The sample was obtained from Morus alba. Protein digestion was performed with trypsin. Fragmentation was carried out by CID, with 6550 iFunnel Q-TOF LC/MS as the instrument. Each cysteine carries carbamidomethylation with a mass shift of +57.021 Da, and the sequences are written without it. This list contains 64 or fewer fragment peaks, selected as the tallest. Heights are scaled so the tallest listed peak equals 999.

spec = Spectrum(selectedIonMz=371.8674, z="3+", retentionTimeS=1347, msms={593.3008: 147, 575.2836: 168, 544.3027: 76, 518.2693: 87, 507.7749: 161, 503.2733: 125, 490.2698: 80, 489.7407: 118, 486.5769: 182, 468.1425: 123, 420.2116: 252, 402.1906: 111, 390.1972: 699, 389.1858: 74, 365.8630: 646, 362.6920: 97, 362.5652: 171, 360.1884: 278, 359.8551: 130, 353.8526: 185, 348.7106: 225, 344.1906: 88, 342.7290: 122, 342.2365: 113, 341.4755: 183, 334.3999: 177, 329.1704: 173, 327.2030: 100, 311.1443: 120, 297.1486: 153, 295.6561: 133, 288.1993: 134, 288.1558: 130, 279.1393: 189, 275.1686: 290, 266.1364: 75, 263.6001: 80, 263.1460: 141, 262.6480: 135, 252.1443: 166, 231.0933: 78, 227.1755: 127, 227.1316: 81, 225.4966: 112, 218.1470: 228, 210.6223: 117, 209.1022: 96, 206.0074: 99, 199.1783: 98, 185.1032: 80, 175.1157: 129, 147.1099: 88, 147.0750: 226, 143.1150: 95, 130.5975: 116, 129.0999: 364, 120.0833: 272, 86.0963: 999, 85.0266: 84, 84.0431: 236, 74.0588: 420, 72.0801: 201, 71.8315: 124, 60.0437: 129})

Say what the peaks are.
147.1099	y1
74.0588	y1++
218.1470	y2
275.1686	y3
390.1972	y4
503.2733	y5
252.1443	y5++
295.6561	y6++
262.6480	b5++
362.6920	b7++
420.2116	b8++
129.0999	y1-H2O
593.3008	b6-H2O
297.1486	b6-H2O++
365.8630	p-H2O+++
60.0437	Imm-S
86.0963	Imm-L/I

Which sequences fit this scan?
TAHLTSLDGAK
Estimated probability: 0.98
Other contenders: none

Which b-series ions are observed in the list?
b5, b7 and b8.